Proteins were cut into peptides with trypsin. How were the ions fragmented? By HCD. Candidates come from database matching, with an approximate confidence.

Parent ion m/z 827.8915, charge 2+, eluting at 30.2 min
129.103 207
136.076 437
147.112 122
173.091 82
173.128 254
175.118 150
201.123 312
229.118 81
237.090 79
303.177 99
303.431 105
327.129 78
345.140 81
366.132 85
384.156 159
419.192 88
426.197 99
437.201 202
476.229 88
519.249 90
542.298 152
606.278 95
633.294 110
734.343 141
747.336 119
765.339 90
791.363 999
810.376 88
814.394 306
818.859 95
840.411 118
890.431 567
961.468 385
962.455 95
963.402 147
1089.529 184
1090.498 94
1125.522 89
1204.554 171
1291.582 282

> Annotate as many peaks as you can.
175.118 -> y1 +R, 303.177 -> y3 +GA, 519.249 -> y5 +SE, 633.294 -> y6 +N, 734.343 -> y7 +T, 791.363 -> y8 +G, 890.431 -> y9 +V, 961.468 -> y10 +A, 1089.529 -> y11 +Q, 1204.554 -> y12 +D, 1291.582 -> y13 +S, 201.123 -> b2 +SL, 765.339 -> b7, 437.201 -> y9-NH3++, 747.336 -> b7-H2O, 173.128 -> a2, 345.140 -> internal SEGA, 366.132 -> internal YSD, 136.076 -> immonium Y

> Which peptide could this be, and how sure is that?
SLYSDQAVGTNSEGAR
P(correct): 0.99